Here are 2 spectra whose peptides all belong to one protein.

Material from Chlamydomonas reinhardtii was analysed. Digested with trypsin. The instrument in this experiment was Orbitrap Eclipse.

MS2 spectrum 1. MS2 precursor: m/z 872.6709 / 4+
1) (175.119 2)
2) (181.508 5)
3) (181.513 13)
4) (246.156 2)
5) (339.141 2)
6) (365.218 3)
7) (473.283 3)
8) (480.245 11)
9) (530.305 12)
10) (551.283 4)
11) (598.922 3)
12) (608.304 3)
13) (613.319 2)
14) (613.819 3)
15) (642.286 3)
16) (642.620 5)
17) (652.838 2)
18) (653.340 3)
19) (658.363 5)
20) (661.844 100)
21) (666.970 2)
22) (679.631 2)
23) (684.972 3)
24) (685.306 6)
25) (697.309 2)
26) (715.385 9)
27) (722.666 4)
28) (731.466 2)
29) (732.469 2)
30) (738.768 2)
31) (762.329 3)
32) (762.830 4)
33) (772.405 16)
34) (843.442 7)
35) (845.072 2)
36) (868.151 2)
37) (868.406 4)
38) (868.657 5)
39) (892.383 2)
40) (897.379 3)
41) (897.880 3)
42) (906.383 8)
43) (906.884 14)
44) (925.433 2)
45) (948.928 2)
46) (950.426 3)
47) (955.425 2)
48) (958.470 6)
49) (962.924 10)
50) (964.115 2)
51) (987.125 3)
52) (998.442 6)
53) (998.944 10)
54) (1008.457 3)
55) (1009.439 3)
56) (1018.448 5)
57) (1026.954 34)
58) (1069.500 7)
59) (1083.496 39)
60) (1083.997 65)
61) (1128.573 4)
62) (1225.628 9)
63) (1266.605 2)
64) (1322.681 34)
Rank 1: SGHGGMGVGRFDSFMSSNLAGLPPGLDAGGGAGGGLAR [very high]
Ion assignments:
ion	m/z
y1	175.119
y2	246.156
y5	473.283
y6	530.305
y8	658.363
y9	715.385
y10	772.405
y11	843.442
y12	958.470
y14	1128.573
y15	1225.628
y15++	613.319
y16	1322.681
y16++	661.844
b4	339.141
b15++	762.329
b18++	906.383
b19++	962.924
b19+++	642.286
b20++	998.442
b21++	1026.954
b21+++	684.972
b22++	1083.496
b22+++	722.666
y16-H2O++	652.838
b18-H2O++	897.379
b21-NH3++	1018.448
p-NH3++++	868.406
int(GLPP)	365.218
int(PPGLD)	480.245
int(PPGLDA)	551.283
y15++ isotope	613.819
b19+++ isotope	642.620
y16-H2O++ isotope	653.340
b21+++ isotope	685.306
b15++ isotope	762.830
p-NH3++++ isotope	868.657
b18-H2O++ isotope	897.880
b18++ isotope	906.884
b20++ isotope	998.944
b22++ isotope	1083.997

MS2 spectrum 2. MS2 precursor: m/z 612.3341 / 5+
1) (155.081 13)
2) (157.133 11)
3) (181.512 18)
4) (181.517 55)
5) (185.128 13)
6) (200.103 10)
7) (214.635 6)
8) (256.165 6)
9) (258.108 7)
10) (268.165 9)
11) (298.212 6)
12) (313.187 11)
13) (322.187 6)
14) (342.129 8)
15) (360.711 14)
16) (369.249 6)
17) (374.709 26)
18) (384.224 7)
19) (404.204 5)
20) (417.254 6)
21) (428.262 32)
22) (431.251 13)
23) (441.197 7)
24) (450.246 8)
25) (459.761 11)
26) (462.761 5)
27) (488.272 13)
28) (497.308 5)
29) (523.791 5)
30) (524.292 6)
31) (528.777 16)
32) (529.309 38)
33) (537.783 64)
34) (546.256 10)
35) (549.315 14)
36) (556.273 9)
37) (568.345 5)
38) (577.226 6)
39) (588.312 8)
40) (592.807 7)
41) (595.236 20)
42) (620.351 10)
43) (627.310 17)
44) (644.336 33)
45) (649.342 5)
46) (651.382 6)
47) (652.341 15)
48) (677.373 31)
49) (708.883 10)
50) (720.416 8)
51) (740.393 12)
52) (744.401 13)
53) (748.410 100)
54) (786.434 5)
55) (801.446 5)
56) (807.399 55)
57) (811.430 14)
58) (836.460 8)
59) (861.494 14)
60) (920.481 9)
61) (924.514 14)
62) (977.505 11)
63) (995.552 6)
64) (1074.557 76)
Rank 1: ALHGAVAGALGGAEQLALALAQPGLYDTPGVR [very high]
Ion assignments:
ion	m/z
y4	428.262
y4++	214.635
y5	529.309
y6	644.336
y7	807.399
y7++	404.204
y8	920.481
y9	977.505
y10	1074.557
y10++	537.783
b2	185.128
b3	322.187
b5	450.246
b6	549.315
b7	620.351
b8	677.373
b9	748.410
b9++	374.709
b10	861.494
b10++	431.251
b11++	459.761
b12++	488.272
b13++	523.791
b14++	588.312
b15++	652.341
b16++	708.883
b17++	744.401
b19++	836.460
y6-NH3	627.310
y10-H2O++	528.777
y11-H2O++	592.807
a2	157.133
a9	720.416
int(PG)	155.081
int(AQ)	200.103
int(ALA)	256.165
int(EQ)	258.108
int(PGL)	268.165
int(LAL)	298.212
int(QLA)	313.187
int(LALA)	369.249
int(ALAQ)	384.224
int(PGLYD)	546.256
b13++ isotope	524.292

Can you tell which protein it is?
Dynein heavy chain (CHLRE_01g021950v5, A0A2K3E6A9).